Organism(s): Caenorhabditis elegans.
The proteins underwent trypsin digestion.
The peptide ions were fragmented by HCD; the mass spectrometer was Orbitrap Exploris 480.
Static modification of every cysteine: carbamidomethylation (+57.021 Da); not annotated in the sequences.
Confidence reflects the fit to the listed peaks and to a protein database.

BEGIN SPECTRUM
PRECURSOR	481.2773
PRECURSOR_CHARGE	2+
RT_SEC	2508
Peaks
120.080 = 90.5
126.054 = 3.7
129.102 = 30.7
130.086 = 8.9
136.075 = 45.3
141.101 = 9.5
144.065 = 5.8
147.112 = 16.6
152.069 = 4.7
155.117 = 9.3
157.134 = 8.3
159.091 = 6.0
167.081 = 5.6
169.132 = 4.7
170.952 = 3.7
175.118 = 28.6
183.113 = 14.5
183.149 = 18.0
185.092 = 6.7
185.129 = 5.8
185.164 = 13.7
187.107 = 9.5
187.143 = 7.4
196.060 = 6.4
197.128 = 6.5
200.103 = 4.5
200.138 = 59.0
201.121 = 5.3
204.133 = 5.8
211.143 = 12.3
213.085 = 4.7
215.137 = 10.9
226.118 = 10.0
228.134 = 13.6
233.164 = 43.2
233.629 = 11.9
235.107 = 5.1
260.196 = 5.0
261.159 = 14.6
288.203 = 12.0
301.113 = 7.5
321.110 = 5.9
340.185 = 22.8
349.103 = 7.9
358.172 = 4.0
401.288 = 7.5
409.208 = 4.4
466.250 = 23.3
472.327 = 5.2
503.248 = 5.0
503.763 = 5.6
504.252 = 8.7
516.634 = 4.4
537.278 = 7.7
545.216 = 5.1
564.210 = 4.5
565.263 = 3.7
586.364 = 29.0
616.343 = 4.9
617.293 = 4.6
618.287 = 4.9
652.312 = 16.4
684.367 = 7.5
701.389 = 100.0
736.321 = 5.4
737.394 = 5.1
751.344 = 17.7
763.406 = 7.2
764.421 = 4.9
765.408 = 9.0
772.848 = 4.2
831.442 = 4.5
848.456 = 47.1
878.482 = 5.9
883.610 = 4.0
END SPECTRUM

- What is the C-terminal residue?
  R, that is, arginine.

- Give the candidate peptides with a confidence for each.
  LFDNAILR [high, 99%]

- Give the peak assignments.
  imm. F 120.080 | y1 175.118 | a2 233.164 | b2 261.159 | y2 288.203 | internal DNA 301.113 | b3-18 358.172 | y3 401.288 | y4 472.327 | y5 586.364 | y6-17 684.367 | y6 701.389 | y7-17 831.442 | y7 848.456

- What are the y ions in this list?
  y1, y2, y3, y4, y5, y6 and y7.

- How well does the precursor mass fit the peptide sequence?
  The theoretical value, m/z 481.2769, yields a relative error of +0.8 ppm.

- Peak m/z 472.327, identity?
  Ion y4 is the peak at m/z 472.327: the last 4 residues (AILR), charge 1+.